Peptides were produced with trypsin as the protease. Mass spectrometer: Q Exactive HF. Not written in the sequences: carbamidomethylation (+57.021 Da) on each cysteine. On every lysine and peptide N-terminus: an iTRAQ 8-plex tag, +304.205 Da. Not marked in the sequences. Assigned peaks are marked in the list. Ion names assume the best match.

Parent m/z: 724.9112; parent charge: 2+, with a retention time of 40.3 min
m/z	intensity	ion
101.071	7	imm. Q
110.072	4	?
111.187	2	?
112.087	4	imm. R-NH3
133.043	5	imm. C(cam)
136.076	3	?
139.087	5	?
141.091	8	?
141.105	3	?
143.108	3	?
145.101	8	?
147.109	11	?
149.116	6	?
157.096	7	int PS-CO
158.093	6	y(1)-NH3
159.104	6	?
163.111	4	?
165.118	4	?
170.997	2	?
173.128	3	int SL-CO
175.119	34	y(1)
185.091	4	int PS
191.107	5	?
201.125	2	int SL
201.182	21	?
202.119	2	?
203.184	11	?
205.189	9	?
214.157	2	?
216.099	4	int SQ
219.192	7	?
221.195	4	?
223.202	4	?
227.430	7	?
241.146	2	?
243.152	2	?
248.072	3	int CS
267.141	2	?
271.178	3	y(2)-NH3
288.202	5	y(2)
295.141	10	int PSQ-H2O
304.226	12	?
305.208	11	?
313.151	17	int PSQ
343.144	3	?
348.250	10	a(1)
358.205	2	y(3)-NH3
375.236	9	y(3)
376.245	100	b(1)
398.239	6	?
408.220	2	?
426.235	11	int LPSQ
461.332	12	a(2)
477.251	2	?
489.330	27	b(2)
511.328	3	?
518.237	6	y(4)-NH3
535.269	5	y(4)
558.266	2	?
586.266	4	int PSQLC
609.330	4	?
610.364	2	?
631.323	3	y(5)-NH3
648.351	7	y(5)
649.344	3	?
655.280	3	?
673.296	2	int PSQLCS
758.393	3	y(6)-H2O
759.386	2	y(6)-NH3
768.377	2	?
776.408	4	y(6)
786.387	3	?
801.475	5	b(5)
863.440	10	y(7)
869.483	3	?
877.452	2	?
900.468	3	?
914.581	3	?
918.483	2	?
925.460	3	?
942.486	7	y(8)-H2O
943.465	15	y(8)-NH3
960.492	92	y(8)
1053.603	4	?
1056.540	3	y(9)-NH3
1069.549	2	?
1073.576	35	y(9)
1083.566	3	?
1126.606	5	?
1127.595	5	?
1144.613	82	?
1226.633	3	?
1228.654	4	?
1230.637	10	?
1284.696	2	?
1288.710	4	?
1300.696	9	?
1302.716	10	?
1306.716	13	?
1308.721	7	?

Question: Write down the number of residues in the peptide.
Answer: 10 amino acid residues.

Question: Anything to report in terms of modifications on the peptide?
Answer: None.

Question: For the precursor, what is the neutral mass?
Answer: 1447.808 Da, which is the difference m/z − 1.00728 multiplied by 2.

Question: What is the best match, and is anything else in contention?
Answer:
1. ALPSQLCSLR 0.99

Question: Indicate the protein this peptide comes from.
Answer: Leucine-rich repeat-containing protein 57 (LRRC57, A0A452DZZ5), residues 122 to 131.

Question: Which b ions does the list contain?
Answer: b1, b2 and b5.

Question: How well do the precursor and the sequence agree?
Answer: Theoretical m/z = 724.9135, thus error = -3.1 ppm.

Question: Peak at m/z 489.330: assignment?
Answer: The ion b(2) accounts for m/z 489.330: the first 2 residues (AL), charge 1+.